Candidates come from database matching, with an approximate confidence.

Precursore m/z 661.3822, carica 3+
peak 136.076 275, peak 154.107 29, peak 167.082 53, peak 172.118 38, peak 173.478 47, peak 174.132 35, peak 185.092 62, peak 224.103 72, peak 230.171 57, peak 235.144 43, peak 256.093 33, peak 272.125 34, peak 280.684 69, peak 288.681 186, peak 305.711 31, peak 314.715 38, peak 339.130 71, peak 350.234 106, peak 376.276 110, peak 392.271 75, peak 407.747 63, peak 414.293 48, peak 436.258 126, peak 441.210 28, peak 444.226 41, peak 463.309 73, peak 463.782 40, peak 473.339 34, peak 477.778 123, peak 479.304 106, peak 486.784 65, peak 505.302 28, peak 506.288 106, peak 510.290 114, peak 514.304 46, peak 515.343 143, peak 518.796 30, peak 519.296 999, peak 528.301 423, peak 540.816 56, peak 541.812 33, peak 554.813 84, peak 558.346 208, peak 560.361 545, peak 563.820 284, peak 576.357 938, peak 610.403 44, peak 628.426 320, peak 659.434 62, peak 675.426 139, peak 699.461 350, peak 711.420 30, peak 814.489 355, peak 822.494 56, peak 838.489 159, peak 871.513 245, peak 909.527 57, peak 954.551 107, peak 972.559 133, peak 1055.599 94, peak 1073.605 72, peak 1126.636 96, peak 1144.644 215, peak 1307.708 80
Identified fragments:
m/z 376.28: y1 +K[TMT6plex]
m/z 463.31: y2 +S
m/z 576.36: y3 +P[Oxidation]
m/z 288.68: y3++
m/z 675.43: y4 +V
m/z 838.49: y5 +Y
m/z 909.53: y6 +A
m/z 414.29: b2 +[TMT6plex]-AL
m/z 515.34: b3 +T
m/z 628.43: b4 +L
m/z 699.46: b5 +A
m/z 814.49: b6 +D
m/z 871.51: b7 +G
m/z 972.56: b8 +T
m/z 1073.61: b9 +T
m/z 1144.64: b10 +A
m/z 1307.71: b11 +Y
m/z 558.35: y3-H2O
m/z 954.55: b8-H2O
m/z 1055.60: b9-H2O
m/z 1126.64: b10-H2O
m/z 136.08: immonium Y
m/z 230.17: tag ion
Candidate: [TMT6plex]-ALTLADGTTAYVP[Oxidation]SK[TMT6plex]
Certainty: 75%
Runners-up: another sequence or form - 25%
Precursor neutral mass: 1981.125 Da

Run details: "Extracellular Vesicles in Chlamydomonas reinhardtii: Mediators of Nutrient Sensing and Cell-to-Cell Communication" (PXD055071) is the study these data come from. The sample was taken from Chlamydomonas reinhardtii. Conditions of this sample: material: extracellular vesicles from culture medium. The protein sample was treated with trypsin for digestion. Precursors were fragmented using HCD; instrument: Orbitrap Fusion.